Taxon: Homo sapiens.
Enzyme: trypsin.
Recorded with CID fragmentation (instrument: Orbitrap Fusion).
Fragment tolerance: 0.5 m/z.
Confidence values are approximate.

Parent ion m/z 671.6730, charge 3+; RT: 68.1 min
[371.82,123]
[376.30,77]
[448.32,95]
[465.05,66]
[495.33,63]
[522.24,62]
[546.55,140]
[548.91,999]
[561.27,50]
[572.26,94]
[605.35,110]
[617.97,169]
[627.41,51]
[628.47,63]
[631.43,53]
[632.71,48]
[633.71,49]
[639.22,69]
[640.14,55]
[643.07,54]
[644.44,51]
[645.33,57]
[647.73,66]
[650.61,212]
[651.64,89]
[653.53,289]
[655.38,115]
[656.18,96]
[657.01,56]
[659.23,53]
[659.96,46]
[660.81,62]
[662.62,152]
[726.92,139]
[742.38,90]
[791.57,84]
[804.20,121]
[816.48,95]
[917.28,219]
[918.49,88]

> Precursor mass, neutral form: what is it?
2011.997 Da, the result of (m/z minus 1.00728) times 3.

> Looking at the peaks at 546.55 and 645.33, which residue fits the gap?
Gap 98.78: valine (V), residue mass 99.07.

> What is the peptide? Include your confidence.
{"(+42.01)-MEEEQDLPEQPVK(+42.01)K(+229.16)": "99%"}

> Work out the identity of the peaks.
548.91 is y7^2+, 917.28 is b7, 546.55 is y2, 726.92 is y10^2+, 371.82 is y4^2+, 804.20 is b6, 605.35 is y8^2+, 572.26 is b9^2+, 742.38 is y4, 791.57 is y11^2+, 376.30 is y1, 645.33 is y3, 561.27 is b4

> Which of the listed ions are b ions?
b4, b6, b7 and b9.

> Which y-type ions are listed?
y1, y2, y3, y4, y7, y8, y10 and y11.

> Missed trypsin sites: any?
No.